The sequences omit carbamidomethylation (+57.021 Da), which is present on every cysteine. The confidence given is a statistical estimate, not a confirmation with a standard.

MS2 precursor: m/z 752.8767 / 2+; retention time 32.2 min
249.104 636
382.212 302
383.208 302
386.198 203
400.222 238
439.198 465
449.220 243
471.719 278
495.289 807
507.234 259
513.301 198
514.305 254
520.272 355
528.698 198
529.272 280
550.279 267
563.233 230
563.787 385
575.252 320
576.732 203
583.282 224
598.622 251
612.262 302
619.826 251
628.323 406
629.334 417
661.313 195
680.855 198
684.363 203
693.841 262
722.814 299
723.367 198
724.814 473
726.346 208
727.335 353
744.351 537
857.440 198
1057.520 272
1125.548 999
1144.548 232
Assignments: y2 (249.104), y4 (449.220), b4 (400.222), b5 (513.301), b6 (628.323), b8 (857.440), b4-H2O (382.212), b5-H2O (495.289), b11-H2O (1125.548), parent-NH3 2+ (744.351)
Best hit: ALQSIDQTAQSITE [0.90]
Modified residues: none
Elemental formula: C62H105N17O26
Precursor error: -1.9 ppm
Matched intensity: 35%
Cleavages seen: 6 of 13
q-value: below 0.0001
From protein: ABC membrane transporter, periplasmic component (CCNA_02405, A0A0H3C9P7)
Protein positions: 202-215
Organism: Caulobacter vibrioides
Measured neutral mass: 1503.739 Da
Specificity: one end was not made by the enzyme

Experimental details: In terms of species, the sample is from Caulobacter vibrioides NA1000. The sample: strain: NA1000; medium: PYE. Proteolytic enzyme: trypsin. For these measurements the instrument was timsTOF Pro.